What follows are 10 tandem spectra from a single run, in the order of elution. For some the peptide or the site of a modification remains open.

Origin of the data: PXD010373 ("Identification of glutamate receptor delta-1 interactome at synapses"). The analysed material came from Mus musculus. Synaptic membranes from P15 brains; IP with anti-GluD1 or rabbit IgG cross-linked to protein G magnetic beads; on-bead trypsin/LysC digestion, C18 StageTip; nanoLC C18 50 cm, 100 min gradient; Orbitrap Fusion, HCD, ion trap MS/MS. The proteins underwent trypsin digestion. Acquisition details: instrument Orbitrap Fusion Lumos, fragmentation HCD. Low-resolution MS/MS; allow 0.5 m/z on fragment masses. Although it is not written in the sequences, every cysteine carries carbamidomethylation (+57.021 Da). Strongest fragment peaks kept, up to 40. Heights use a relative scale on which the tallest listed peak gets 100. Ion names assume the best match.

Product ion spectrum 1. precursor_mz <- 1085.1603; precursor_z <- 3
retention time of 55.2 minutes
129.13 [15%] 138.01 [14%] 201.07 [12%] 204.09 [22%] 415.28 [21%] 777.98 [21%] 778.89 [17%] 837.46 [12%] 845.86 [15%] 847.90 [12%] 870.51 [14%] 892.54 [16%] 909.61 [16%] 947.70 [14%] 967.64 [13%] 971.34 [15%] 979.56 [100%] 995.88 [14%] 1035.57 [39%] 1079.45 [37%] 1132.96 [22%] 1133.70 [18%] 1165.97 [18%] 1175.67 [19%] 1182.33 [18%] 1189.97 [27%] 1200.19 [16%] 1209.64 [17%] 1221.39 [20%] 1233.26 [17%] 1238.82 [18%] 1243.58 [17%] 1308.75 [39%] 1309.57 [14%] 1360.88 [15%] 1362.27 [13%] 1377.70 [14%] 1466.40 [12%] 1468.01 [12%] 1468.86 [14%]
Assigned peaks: 1175.67 = y13, 845.86 = y18^2, 1132.96 = y23^2, 1189.97 = y24^2 +L, 1233.26 = y25^2 +S, 1362.27 = y27^2 +EE, 1468.01 = y29^2 +PD, 979.56 = y29^3, 415.28 = b4, 947.70 = b17^2, 995.88 = b18^2 +P, 129.13 = y1-H2O
Sequence: EGMPDEESLVPYSKPSFPSPGGHSSSGTSSSK isolated at M+1
Estimated probability: 90%
Elemental formula: C138H210N36O53S
Intensity explained: 36%
Residues the ladder does not order: E1-M3, V10-K14, P15-F17, P20-K32

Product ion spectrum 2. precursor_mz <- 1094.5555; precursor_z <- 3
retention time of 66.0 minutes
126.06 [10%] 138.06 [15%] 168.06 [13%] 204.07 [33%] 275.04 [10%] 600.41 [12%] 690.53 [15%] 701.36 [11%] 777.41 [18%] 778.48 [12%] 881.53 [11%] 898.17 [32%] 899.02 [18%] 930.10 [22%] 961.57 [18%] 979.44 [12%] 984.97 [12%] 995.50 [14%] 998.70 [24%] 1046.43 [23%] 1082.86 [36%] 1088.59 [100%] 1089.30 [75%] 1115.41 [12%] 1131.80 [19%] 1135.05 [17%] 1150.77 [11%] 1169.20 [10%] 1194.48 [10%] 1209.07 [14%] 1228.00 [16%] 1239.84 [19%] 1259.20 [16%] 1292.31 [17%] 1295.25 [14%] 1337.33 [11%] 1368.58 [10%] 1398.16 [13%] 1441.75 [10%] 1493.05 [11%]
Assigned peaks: 275.04 = y2 +KK, 138.06 = y2^2, 600.41 = y5 +PLD, 701.36 = y6 +T, 961.57 = y8 +PY, 1135.05 = y21^2, 1209.07 = b24^2, 1239.84 = y23-H2O^2, 168.06 = b2-H2O, 881.53 = b9-NH3, 995.50 = b10-H2O, 898.17 = y17^2 or b9, 1088.59 = precursor-H2O^3
Sequence: QGLTANSLLDRGMQLSGSTSNSTPYTPLDKK isolated at M+1
Estimated probability: 75%
Lower-ranked matches: QGLTANSLLDRGMQLSGSTSN[+0.9840]STPYTPLDKK 10%

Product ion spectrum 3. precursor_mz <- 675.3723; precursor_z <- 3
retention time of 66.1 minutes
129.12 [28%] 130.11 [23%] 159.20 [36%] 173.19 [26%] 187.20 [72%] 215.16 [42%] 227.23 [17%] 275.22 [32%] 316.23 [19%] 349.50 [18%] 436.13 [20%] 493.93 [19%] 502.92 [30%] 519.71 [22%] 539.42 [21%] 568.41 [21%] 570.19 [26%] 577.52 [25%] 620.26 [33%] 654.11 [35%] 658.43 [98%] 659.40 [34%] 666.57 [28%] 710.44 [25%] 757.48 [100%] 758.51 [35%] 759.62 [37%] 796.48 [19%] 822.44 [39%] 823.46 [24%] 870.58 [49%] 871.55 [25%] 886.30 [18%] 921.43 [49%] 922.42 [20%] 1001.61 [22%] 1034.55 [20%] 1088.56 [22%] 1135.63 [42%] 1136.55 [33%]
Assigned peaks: 275.22 = y3 +AGK, 658.43 = y7, 757.48 = y8 +V, 870.58 = y9 +I, 436.13 = y9^2, 1001.61 = y10 +M, 1088.56 = y11 +S, 710.44 = b6, 577.52 = b11^2, 502.92 = b10-H2O^2, 1135.63 = b11-H2O, 568.41 = b11-H2O^2, 129.12 = y1-H2O or b2^2, 659.40 = y7 isotope, 758.51 = y8 isotope, 871.55 = y9 isotope, 1136.55 = b11-H2O isotope
Sequence: QKQPEVGPASMIVGNLVAGK isolated at M+1
Estimated probability: 90%
Elemental formula: C88H151N25O27S
Intensity explained: 49%
Residues the ladder does not order: Q1-V6, G7-A9, G14-V17, A18-K20

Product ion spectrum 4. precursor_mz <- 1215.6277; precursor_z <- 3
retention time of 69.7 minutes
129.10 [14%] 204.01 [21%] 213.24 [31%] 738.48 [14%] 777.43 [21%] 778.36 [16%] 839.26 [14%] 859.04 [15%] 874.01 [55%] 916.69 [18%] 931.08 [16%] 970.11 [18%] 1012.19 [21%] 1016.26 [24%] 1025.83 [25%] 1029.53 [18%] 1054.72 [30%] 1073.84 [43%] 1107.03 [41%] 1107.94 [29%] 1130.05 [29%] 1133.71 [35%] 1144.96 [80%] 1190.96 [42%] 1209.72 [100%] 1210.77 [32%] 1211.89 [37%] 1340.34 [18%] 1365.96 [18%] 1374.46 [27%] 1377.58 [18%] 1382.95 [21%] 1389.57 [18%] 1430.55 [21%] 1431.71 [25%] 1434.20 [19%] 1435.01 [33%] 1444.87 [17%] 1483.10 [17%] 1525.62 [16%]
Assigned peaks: 777.43 = y7, 1430.55 = y25^2, 1016.26 = y27^3 +AD, 1107.03 = y30^3 +TGD, 1144.96 = y31^3 +I, 213.24 = b2 +IV, 1365.96 = b25^2, 1434.20 = b26^2 +H, 1483.10 = b27^2 +P, 129.10 = y1-H2O, 1209.72 = precursor-H2O^3
Sequence: IVITGDADIDHDQVLVQAIKEAKEQHPDMSVTK isolated at M+1
Estimated probability: 30%

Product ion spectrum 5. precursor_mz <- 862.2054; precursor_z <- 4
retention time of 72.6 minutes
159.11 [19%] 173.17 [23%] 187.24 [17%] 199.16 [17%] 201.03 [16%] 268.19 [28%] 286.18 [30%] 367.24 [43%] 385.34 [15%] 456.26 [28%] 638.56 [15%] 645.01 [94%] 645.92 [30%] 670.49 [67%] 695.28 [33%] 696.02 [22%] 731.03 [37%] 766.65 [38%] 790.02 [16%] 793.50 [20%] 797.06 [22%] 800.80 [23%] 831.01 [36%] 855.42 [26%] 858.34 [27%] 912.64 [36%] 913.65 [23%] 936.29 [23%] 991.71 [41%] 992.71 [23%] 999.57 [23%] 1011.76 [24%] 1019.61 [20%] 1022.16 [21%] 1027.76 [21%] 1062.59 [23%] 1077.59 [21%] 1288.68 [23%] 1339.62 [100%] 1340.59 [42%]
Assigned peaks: 456.26 = y4, 1288.68 = y12, 645.01 = y12^2, 695.28 = y13^2 +T, 731.03 = y14^2 +A, 766.65 = y15^2 +A, 831.01 = y16^2 +E, 912.64 = y17^2 +Y, 187.24 = a2, 385.34 = a4, 1077.59 = y10-NH3 or y30^3
Sequence: ITPTPAQKVPEPFTLYEAATPPSLDHSVPPSR isolated at M+2
Estimated probability: 90%
Elemental formula: C157H243N39O48
Intensity explained: 31%
Residues the ladder does not order: I1-L15, P21-V28, P29-R32

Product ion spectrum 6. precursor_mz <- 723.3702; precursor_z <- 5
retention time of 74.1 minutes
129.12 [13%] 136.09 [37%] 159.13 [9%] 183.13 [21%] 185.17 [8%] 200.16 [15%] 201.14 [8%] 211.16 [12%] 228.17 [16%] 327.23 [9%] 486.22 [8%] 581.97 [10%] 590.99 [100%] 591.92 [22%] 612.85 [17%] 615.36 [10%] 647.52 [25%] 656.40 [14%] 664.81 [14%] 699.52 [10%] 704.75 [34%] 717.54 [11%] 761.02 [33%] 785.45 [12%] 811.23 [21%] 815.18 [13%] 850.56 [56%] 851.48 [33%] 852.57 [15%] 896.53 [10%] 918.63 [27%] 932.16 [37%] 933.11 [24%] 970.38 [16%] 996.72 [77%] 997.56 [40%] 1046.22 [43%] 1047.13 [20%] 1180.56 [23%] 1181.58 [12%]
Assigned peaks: 615.36 = y5, 785.45 = y7 +GL, 970.38 = y9 +GQ, 1180.56 = y11 +PI, 590.99 = y11^2, 647.52 = y12^2 +L, 704.75 = y13^2 +N, 761.02 = y14^2 +L, 486.22 = b4, 815.18 = b14^2, 850.56 = b15^2 +A, 932.16 = b16^2 +Y, 996.72 = b17^2 +E, 664.81 = b17^3, 1046.22 = b18^2 +V, 129.12 = y1-H2O, 896.53 = y8-NH3, 918.63 = b8-H2O, 136.09 = immonium Y, 1181.58 = y11 isotope
Sequence: KEVEKKPPMMSIDDAYEVLNLPIGQGLHDESK isolated at M+2
Estimated probability: 85%
Elemental formula: C158H256N40O52S2
Intensity explained: 64%
Residues the ladder does not order: K1-E4, K5-D14, P22-I23, G24-Q25, G26-L27, H28-K32

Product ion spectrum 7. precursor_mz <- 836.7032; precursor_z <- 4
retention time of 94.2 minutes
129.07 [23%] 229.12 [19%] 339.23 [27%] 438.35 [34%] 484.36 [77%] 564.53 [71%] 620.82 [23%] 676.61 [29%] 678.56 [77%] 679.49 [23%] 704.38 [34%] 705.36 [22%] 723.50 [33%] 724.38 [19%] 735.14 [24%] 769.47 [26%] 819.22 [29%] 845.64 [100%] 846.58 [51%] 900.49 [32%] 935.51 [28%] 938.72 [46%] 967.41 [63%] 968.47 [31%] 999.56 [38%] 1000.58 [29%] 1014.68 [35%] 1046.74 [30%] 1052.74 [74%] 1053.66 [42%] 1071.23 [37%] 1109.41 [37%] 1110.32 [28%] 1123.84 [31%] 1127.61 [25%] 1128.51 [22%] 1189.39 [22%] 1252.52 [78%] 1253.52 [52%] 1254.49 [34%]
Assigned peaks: 967.41 = y8, 484.36 = y8^2, 1252.52 = y11 +PGM, 676.61 = y12^2 +V, 845.64 = y15^2 +PLK, 938.72 = y17^2 +SV, 1052.74 = y19^2 +DL, 1109.41 = y20^2 +I, 704.38 = b7, 900.49 = b9 +PV, 999.56 = b10 +V, 1127.61 = b11 +Q, 564.53 = b11^2, 620.82 = b12^2 +I, 678.56 = b13^2 +D, 735.14 = b14^2 +L, 1046.74 = b20^2, 1123.84 = b22^2 +PG, 1189.39 = b23^2 +M, 129.07 = y1-H2O, 229.12 = y2-NH3, 769.47 = b15-H2O^2, 819.22 = b16-H2O^2, 968.47 = y8 isotope, 1000.58 = b10 isotope, 1128.51 = b11 isotope, 1253.52 = y11 isotope
Sequence: APGVEHIPVVQIDLSVPLKVPGMPMSDQYVK
Estimated probability: 90%
Elemental formula: C152H247N37O43S2
Intensity explained: 73%
Residues the ladder does not order: A1-I7, P8-V9, S15-V16, P17-K19, P21-G22, P24-K31

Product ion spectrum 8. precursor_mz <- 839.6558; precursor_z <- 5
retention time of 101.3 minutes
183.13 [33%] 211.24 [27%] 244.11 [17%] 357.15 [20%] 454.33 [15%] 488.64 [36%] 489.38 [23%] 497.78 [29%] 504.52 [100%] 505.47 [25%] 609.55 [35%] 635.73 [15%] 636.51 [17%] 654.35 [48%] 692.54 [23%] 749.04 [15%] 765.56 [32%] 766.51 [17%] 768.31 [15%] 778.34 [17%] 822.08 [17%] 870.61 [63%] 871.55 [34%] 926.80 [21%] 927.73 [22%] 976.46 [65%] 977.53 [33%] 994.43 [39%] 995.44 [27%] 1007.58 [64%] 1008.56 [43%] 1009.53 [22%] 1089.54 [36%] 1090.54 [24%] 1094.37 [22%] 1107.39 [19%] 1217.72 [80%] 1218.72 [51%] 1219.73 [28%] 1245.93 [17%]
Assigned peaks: 654.35 = y6, 1007.58 = y10, 504.52 = y10^2, 1217.72 = y12 +PL, 609.55 = y12^2, 778.34 = b7, 454.33 = b8^2 +E, 994.43 = b9 +S, 497.78 = b9^2, 1107.39 = b10 +I, 765.56 = b14^2, 636.51 = y6-H2O, 976.46 = b9-H2O, 1089.54 = b10-H2O, 977.53 = b9-H2O isotope, 995.44 = b9 isotope, 1008.56 = y10 isotope, 1090.54 = b10-H2O isotope, 1218.72 = y12 isotope
Sequence: NAQHVEVESIPLPDM[+15.9949]PHAPSNILIQDIPLPGAQPPSILK isolated at M+2
Estimated probability: 50%

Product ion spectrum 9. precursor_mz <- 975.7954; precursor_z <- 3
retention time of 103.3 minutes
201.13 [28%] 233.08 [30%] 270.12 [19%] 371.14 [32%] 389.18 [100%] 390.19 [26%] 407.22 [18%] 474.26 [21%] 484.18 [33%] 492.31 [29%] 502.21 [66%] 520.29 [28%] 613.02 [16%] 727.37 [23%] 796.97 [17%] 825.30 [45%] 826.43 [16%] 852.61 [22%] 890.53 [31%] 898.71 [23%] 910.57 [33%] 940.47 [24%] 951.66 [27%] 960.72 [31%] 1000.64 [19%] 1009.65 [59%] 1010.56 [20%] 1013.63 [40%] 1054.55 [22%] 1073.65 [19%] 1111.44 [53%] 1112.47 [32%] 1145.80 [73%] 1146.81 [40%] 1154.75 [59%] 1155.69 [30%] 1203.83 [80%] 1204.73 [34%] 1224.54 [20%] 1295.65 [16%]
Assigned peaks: 825.30 = y7, 940.47 = y8 +D, 1054.55 = y9 +N, 1111.44 = y10 +G, 1224.54 = y11 +L, 613.02 = y11^2, 910.57 = y17^2, 1009.65 = y19^2 +PT, 1073.65 = y20^2 +Q, 1203.83 = y22^2 +PY, 233.08 = b2 +TM, 407.22 = b4 +SS, 520.29 = b5 +I, 201.13 = y2-H3PO4, 727.37 = y7-H3PO4, 1000.64 = y19-H2O^2, 389.18 = b4-H2O, 502.21 = b5-H2O, 492.31 = a5, 960.72 = y19-H3PO4^2 or y18^2, 1154.75 = y22-H3PO4^2 or y21^2, 390.19 = b4-H2O isotope, 826.43 = y7 isotope, 1112.47 = y10 isotope
Sequence: TMSSIPYQPTPTLGLNLGNDPDRGTS[+79.9663]I
Estimated probability: 70%
Lower-ranked matches: TMSSIPYQPTPTLGLNLGNDPDRGT[+79.9663]SI 25%

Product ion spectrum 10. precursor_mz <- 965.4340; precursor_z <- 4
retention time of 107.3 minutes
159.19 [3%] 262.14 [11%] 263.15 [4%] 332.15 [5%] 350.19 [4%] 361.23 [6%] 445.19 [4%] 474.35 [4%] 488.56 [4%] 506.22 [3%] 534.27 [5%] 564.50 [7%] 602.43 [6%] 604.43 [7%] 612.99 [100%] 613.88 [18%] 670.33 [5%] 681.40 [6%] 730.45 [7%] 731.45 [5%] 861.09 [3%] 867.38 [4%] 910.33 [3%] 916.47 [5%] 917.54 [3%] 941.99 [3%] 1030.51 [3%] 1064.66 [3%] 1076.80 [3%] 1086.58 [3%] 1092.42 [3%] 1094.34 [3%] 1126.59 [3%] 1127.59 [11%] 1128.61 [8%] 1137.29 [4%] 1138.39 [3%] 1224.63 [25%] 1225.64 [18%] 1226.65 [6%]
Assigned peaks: 262.14 = y2 +SR, 361.23 = y3 +V, 474.35 = y4 +L, 602.43 = y5 +Q, 730.45 = y6 +Q, 916.47 = y7 +W, 1030.51 = y8 +N, 1127.59 = y9 +P, 564.50 = y9^2, 1224.63 = y10 +P, 612.99 = y10^2, 670.33 = y11^2 +D, 263.15 = b2 +FD, 350.19 = b3 +S, 534.27 = b5 +IA, 681.40 = b6 +F, 867.38 = b8 +GE, 332.15 = b3-H2O, 445.19 = b4-H2O, 159.19 = immonium W, 917.54 = y7 isotope, 1128.61 = y9 isotope, 1225.64 = y10 isotope
Sequence: FDSIAFGESQSEDEQFENDLETDPPNWQQLVSR isolated at M+1
Estimated probability: 98%
Elemental formula: C167H241N43O63
Intensity explained: 77%
Residues the ladder does not order: F1-D2, I4-A5, G7-E8, S9-T22, S32-R33